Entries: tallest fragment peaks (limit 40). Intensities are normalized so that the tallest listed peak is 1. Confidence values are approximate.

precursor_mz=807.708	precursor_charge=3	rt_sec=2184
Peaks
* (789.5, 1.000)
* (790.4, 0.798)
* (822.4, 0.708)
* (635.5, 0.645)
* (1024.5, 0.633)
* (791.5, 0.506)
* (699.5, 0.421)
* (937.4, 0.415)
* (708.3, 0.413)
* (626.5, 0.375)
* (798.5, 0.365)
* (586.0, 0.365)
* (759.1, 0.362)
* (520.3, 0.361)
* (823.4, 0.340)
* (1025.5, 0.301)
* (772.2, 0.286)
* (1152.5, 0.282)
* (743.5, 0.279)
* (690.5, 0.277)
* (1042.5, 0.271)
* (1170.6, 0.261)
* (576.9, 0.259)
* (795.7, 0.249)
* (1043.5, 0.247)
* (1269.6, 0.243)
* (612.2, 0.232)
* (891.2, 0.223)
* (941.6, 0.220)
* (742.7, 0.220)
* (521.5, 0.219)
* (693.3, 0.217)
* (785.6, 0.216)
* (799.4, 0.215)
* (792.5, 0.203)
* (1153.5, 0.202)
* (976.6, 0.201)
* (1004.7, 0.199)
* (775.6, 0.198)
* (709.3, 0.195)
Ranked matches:
* SQSHM[Oxidation]LENVQVQSDPIAAADGAH 0.90
Modified residues: oxidation on M5 | Formula: C99H157N31O38S | Theoretical neutral mass: 2420.1027 Da | Share of listed intensity explained: 47% | Bonds covered: 8 of 22 | Neutral mass: 2420.102 Da | Peptide ends: one end was not made by the enzyme
Peak labels: 822.4 -> y(9), 635.5 -> b(11)^2, 1024.5 -> y(11), 699.5 -> b(12)^2, 937.4 -> y(10), 626.5 -> y(13)^2, 586.0 -> b(10)^2, 823.4 -> y(9)+i, 1025.5 -> y(11)+i, 1152.5 -> y(12) or b(10)-18, 690.5 -> y(14)^2 or b(12)-18^2, 1042.5 -> b(9), 1170.6 -> b(10), 576.9 -> y(12)^2, 1269.6 -> b(11), 612.2 -> y(7), 742.7 -> b(13)^2, 976.6 -> b(18)^2

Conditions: Organism of origin: Chlamydomonas reinhardtii. The sample: run type: fraction series; material: whole cells; fraction: 50. Digestion of the proteins employed trypsin. Fragmented using CID. Low-resolution MS/MS; allow 0.5 m/z on fragment masses.